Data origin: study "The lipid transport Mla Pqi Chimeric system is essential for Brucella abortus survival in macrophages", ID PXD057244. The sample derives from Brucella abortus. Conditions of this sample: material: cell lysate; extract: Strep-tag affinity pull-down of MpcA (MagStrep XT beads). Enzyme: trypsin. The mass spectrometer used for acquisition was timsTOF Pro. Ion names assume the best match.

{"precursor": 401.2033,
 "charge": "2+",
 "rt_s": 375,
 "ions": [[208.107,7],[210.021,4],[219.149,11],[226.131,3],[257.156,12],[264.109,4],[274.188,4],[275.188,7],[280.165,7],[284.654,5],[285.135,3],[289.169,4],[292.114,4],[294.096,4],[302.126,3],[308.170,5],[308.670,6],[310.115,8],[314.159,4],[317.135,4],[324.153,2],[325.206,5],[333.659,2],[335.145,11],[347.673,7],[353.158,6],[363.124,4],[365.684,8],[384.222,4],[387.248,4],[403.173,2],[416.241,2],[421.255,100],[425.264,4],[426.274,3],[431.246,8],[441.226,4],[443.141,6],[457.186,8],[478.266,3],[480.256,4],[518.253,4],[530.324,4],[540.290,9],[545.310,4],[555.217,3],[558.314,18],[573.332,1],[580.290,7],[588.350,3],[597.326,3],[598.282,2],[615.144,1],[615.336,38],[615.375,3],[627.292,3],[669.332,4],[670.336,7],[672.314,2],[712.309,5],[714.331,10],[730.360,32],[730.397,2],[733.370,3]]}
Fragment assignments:
274.19 y2+ +VR
421.26 y3+ +F
558.31 y4+ +H
615.34 y5+ +G
308.17 y5++
730.36 y6+ +D
365.68 y6++
627.29 b6+
257.16 y2-NH3+
285.14 int(HF)
310.12 int(DGH)
441.23 int(GHFV)
Sequence: ADGHFVR
Confidence in the match: very high
Modified residues: none; Error: -1.1 ppm; Share of listed intensity explained: 49%; Cleavages seen: 6 of 6; Stretches of unproven order: none